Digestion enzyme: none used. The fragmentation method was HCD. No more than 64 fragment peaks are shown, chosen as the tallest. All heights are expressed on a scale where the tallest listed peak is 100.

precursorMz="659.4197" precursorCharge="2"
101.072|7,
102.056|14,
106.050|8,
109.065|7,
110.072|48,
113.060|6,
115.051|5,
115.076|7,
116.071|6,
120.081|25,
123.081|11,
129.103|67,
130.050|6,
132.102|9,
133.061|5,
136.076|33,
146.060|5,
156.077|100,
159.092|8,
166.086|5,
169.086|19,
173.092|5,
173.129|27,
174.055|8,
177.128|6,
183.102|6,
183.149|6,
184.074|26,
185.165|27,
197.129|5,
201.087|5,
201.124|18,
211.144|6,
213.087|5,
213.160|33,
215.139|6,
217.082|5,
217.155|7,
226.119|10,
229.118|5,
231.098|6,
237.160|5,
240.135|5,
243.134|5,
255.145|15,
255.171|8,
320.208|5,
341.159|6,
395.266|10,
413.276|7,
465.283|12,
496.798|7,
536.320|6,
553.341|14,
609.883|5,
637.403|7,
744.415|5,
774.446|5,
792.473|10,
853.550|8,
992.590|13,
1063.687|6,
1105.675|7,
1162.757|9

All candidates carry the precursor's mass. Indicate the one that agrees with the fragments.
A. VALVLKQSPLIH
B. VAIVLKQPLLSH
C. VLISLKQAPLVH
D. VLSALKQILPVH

Option C, VLISLKQAPLVH. The number of matched b and y ions is 3 for A, 3 for B, 15 for C and 10 for D.

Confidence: firm
Peak annotations: 156.077 (y1); 255.145 (y2); 465.283 (y4); 536.320 (y5); 792.473 (y7); 992.590 (y9); 496.798 (y9++); 1105.675 (y10); 553.341 (y10++); 609.883 (y11++); 213.160 (b2); 413.276 (b4); 853.550 (b8); 1063.687 (b10); 1162.757 (b11); 395.266 (b4-H2O); 185.165 (a2); 173.129 (int IS-CO); 183.149 (int PL-CO); 201.124 (int IS); 211.144 (int PL); 101.072 (imm. Q); 110.072 (imm. H)